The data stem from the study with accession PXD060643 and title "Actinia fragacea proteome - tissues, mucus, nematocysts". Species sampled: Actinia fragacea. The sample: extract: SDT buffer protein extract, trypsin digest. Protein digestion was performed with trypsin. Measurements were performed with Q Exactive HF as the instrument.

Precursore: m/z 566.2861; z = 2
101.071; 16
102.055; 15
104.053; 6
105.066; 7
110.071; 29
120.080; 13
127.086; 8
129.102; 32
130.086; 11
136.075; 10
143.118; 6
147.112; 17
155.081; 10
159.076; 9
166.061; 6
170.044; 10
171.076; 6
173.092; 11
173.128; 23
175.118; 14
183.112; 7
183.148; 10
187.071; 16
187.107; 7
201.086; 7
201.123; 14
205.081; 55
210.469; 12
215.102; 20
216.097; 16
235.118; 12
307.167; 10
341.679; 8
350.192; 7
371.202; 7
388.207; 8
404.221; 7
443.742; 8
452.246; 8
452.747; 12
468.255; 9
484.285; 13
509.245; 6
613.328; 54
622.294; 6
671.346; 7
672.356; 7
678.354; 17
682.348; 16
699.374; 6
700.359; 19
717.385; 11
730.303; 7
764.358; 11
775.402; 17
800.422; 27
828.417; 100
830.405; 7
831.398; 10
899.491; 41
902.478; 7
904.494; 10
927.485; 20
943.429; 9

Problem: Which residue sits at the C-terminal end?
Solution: The residue is alanine (A).

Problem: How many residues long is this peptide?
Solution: 10 amino acid residues.

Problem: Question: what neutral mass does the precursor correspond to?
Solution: 1130.558 Da, calculated as (m/z − 1.00728) × 2.

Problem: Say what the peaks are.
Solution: 101.071 is imm Q, 102.055 is imm E, 187.071 is y2-H2O, 205.081 is y2, 307.167 is b5²⁺, 341.679 is b6-H2O²⁺, 371.202 is b3, 484.285 is b4, 613.328 is b5, 682.348 is b6-H2O, 700.359 is b6, 800.422 is a7, 828.417 is b7, 899.491 is a8, 927.485 is b8

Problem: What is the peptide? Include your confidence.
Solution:
1. VRDLESQVDA (prob. 99%)

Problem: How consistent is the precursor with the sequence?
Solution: The error is +0.8 ppm, given a calculated m/z of 566.2857.

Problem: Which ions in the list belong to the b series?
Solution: b3, b4, b5, b6, b7 and b8.

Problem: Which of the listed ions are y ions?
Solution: y2.

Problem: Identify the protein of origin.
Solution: Tropomyosin-like (LOC116303629, A0A6P8IPS3, Actinia tenebrosa), residues 204 to 213.